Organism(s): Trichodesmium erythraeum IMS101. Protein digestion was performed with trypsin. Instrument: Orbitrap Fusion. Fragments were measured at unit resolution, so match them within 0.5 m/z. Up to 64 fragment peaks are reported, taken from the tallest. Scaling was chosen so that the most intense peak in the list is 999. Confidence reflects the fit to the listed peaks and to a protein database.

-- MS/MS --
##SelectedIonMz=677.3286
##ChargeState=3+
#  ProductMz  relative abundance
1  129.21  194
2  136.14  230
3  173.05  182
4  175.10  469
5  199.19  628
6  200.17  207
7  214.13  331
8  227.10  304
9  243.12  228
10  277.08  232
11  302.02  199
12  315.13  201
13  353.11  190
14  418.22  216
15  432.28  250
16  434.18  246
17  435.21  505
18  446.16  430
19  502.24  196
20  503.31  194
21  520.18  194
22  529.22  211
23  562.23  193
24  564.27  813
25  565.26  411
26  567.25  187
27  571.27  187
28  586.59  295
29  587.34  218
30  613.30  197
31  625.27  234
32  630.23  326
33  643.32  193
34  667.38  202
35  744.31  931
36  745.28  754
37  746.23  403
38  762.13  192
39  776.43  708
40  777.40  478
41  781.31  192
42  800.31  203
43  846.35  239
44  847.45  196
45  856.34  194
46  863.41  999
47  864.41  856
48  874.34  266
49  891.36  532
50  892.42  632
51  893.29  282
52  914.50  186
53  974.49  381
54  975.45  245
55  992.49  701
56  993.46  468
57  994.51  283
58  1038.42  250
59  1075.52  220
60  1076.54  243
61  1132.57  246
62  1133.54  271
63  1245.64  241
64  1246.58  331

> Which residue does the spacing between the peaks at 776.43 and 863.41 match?
The residue mass of serine (S) is 87.03, which matches the gap of 86.98.

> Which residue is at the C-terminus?
R, that is, arginine.

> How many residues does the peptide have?
17 amino acid residues.

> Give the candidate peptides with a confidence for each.
- IPSGM(+15.99)QNFM(+15.99)ESVLEFIR - 98%

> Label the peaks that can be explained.
175.10 [y1] | 435.21 [y3] | 564.27 [y4] | 776.43 [y6] | 863.41 [y7] | 432.28 [y7 2+] | 992.49 [y8] | 502.24 [b5] | 630.23 [b6] | 744.31 [b7] | 891.36 [b8] | 446.16 [b8 2+] | 1038.42 [b9] | 520.18 [b9 2+] | 418.22 [y3-NH3] | 613.30 [b6-NH3] | 874.34 [b8-NH3] | 993.46 [y8 iso1]

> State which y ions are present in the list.
y1, y3, y4, y6, y7 and y8.

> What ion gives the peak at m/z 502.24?
The ion observed at m/z 502.24 is b5. It represents the first 5 residues (IPSGM), charge 1+.